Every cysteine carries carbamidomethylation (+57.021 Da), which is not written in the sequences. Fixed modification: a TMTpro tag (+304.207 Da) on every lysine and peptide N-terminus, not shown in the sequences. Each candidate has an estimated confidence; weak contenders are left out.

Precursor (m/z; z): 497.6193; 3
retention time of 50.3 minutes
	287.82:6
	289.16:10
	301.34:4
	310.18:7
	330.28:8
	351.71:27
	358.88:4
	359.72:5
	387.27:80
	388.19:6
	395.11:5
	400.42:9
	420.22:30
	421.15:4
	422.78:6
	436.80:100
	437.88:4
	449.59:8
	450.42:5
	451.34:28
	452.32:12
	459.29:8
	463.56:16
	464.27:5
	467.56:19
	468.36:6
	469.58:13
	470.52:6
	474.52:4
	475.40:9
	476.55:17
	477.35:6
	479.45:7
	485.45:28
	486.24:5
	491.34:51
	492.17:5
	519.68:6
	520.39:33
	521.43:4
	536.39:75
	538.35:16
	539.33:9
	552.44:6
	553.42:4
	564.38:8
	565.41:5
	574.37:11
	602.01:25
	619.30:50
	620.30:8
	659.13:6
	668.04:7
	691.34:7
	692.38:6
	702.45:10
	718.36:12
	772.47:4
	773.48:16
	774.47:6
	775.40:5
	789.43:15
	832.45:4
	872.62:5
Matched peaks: 289.16 = y2, 420.22 = y3, 491.34 = y4, 619.30 = y5, 310.18 = y5++, 718.36 = y6, 359.72 = y6++, 789.43 = y7, 459.29 = y8++, 475.40 = b2, 574.37 = b3, 702.45 = b4, 773.48 = b5, 387.27 = b5++, 872.62 = b6, 436.80 = b6++, 536.39 = b8++, 602.01 = b9++, 421.15 = y3 M+1, 492.17 = y4 M+1, 620.30 = y5 M+1, 774.47 = b5 M+1
Possible identities: {"VAVQAVQAMNR": "secure"}
Molecular formula: C57[13C]7H112N18[15N]2O18S
Share of listed intensity explained: 58%
Bond coverage: 8 of 10
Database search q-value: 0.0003
Species: Homo sapiens
Precursor neutral mass: 1489.836 Da
Residues the ladder does not order: V1-A2, N10-R11

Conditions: The sample was obtained from Homo sapiens. Digestion: trypsin. The measurements used Orbitrap Eclipse as the mass spectrometer and CID for fragmentation. Fragment masses are of low resolution, good to about 0.5 m/z.